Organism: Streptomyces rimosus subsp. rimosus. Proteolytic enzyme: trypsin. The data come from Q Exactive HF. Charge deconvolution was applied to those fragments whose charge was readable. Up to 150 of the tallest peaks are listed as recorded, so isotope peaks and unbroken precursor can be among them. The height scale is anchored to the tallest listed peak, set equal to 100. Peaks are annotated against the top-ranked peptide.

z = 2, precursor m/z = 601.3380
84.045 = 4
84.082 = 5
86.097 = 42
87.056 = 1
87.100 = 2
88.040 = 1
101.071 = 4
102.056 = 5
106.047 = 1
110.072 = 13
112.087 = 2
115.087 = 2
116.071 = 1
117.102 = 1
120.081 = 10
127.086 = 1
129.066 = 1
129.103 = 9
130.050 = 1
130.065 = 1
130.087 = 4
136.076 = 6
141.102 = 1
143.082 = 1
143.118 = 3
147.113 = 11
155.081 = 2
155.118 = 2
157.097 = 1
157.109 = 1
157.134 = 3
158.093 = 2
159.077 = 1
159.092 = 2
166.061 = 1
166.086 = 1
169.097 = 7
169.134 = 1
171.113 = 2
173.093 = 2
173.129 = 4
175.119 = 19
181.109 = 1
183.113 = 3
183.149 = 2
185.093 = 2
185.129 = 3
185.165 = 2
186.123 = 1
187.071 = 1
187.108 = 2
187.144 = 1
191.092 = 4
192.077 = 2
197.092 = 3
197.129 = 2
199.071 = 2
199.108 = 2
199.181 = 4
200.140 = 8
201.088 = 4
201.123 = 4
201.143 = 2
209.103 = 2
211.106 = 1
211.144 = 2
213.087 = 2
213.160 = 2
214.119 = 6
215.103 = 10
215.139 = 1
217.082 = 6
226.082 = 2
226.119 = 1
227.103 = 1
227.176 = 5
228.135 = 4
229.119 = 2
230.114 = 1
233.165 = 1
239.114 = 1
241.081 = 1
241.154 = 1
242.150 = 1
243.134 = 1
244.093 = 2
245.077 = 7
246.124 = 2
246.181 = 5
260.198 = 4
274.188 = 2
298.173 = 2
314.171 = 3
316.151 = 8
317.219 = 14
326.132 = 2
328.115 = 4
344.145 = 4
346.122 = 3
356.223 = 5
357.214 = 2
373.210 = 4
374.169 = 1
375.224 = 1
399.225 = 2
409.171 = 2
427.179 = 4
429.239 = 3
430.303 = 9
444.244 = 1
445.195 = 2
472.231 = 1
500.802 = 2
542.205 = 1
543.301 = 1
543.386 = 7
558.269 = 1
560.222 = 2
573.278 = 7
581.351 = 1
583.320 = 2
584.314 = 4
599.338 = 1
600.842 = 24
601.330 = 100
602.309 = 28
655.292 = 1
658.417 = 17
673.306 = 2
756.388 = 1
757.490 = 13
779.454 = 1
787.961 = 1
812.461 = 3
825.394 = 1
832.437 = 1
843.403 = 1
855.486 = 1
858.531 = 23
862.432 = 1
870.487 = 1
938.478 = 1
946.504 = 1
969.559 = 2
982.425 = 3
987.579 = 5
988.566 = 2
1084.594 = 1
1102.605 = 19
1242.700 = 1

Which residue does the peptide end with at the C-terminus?
It is lysine (K).

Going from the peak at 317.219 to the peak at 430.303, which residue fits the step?
Delta = 113.084; match: leucine or isoleucine (L/I) (residue mass 113.084).

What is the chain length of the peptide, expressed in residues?
Length: 11 residues.

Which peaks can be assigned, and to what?
84.045 is immonium E-H2O | 84.082 is immonium K-NH3 | 86.097 is immonium L/I | 87.100 is immonium L/I isotope | 88.040 is immonium D | 102.056 is immonium E | 129.103 is y1-H2O | 130.087 is y1-NH3 | 143.118 is internal IG-CO | 147.113 is y1 | 171.113 is internal IG | 173.129 is internal TV-CO | 183.113 is internal TV-H2O | 187.108 is a2 | 197.092 is b2-H2O | 199.181 is internal II-CO | 201.123 is internal TV | 215.103 is b2 | 217.082 is internal N(deam)E-CO | 227.176 is internal II | 229.119 is internal DI | 245.077 is internal N(deam)E | 260.198 is y2 | 316.151 is a3 | 317.219 is y3 | 326.132 is b3-H2O | 344.145 is b3 | 399.225 is internal DIIG | 427.179 is b4-H2O | 430.303 is y4 | 445.195 is b4 | 543.386 is y5 | 658.417 is y6 | 757.490 is y7 | 858.531 is y8 | 969.559 is y9-H2O | 987.579 is y9 | 1084.594 is y10-H2O | 1102.605 is y10

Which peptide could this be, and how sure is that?
VN(deam)ETVDIIGIK
Est. probability: 99%
Other contenders: nothing close

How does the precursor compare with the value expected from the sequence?
Error in ppm: +1.1 (calculated m/z 601.3374).

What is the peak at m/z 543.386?
Assignment for m/z 543.386: y5, i.e. the last 5 residues (IIGIK), charge 1+.